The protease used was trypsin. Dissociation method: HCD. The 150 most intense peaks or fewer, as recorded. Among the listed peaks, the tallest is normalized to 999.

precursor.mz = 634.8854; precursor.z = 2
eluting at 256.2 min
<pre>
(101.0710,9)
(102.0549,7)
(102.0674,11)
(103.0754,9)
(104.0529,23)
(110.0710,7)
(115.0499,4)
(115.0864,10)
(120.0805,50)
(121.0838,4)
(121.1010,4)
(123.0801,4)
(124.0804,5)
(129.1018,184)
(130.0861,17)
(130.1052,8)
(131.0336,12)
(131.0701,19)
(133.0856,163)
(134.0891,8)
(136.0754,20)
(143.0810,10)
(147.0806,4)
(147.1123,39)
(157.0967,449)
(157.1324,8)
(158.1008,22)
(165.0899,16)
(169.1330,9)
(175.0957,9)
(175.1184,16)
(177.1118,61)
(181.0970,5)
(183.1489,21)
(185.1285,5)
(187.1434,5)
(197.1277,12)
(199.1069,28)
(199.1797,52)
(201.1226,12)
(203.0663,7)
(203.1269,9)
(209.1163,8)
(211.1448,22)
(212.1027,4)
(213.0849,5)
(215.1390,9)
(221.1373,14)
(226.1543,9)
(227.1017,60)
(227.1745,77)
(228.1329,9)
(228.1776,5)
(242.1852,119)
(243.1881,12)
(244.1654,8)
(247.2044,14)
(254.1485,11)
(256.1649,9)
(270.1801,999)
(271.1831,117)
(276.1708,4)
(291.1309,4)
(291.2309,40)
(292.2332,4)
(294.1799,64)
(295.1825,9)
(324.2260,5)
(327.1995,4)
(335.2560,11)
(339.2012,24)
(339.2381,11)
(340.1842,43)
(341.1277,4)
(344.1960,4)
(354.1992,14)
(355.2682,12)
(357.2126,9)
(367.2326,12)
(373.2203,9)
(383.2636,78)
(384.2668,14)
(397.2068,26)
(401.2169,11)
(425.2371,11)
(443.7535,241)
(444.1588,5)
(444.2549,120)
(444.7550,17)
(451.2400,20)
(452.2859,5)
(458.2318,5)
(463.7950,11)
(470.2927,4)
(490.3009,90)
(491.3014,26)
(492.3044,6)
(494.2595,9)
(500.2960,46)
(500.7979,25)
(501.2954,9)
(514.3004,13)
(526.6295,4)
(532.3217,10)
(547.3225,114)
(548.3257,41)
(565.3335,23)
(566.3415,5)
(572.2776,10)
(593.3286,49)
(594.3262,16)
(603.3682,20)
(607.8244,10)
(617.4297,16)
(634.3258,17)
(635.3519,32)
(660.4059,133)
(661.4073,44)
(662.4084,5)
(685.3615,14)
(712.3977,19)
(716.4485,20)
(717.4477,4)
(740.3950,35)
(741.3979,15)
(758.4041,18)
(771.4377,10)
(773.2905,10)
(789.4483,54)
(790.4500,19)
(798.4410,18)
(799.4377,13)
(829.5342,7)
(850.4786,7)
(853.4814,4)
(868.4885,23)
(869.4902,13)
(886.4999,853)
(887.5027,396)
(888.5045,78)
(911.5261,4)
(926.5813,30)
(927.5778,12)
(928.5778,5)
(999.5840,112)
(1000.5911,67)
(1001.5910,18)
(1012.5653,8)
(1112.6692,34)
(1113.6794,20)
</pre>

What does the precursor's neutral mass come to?
1267.756 Da, i.e. (m/z − 1.00728) × 2.

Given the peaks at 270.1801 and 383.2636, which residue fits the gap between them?
Gap of 113.0835 observed, consistent with residue mass 113.0841 for leucine or isoleucine (L/I).

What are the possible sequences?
{"(+43.01)-LILPELGPVFK": 0.99}

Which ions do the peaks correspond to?
| m/z | ion |
|---|---|
| 270.1801 | b2 |
| 886.4999 | y8 |
| 157.0967 | b1 |
| 887.5027 | y8 isotope |
| 443.7535 | y8++ |
| 129.1018 | a1 |
| 660.4059 | y6 |
| 444.2549 | y8++ isotope |
| 242.1852 | a2 |
| 271.1831 | b2 isotope |
| 547.3225 | y5 |
| 999.5840 | y9 |
| 490.3009 | y4 |
| 888.5045 | y8 2nd isotope |
| 383.2636 | b3 |
| 227.1745 | int IL |
| 1000.5911 | y9 isotope |
| 294.1799 | y2 |
| 227.1017 | int PE |
| 789.4483 | y7 |
| 199.1797 | int IL-CO |
| 120.0805 | Imm-F |
| 593.3286 | int PELGPV |
| 500.2960 | y9++ |
| 661.4073 | y6 isotope |
| 340.1842 | int LPE |
| 548.3257 | y5 isotope |
| 147.1123 | y1 |
| 1112.6692 | y10 |
| 199.1069 | int PE-CO |
| 397.2068 | int PELG |
| 491.3014 | y4 isotope |
| 500.7979 | y9++ isotope |
| 868.4885 | y8-H2O |
| 158.1008 | b1 isotope |
| 211.1448 | int LP |
| 183.1489 | int LP-CO |
| 1113.6794 | y10 isotope |
| 790.4500 | y7 isotope |
| 1001.5910 | y9 2nd isotope |
| 444.7550 | y8++ 2nd isotope |
| 130.0861 | y1-NH3 |
| 594.3262 | int PELGPV isotope |
| 384.2668 | b3 isotope |
| 869.4902 | y8-H2O isotope |
| 197.1277 | int PV |
| 355.2682 | a3 |
| 243.1881 | a2 isotope |
| 367.2326 | int LGPV |
| 254.1485 | int GPV |
| 401.2169 | int GPVF |
| 771.4377 | y7-H2O |
| 501.2954 | y9++ 2nd isotope |
| 169.1330 | int PV-CO |
| 295.1825 | y2 isotope |
| 494.2595 | int PELGP |
| 130.1052 | a1 isotope |
| 102.0549 | Imm-E |
| 492.3044 | y4 2nd isotope |
| 662.4084 | y6 2nd isotope |
| 228.1776 | int IL isotope |
| 324.2260 | int ILP |
| 276.1708 | y2-H2O |
| 121.0838 | Imm-F isotope |
| 344.1960 | int PVF |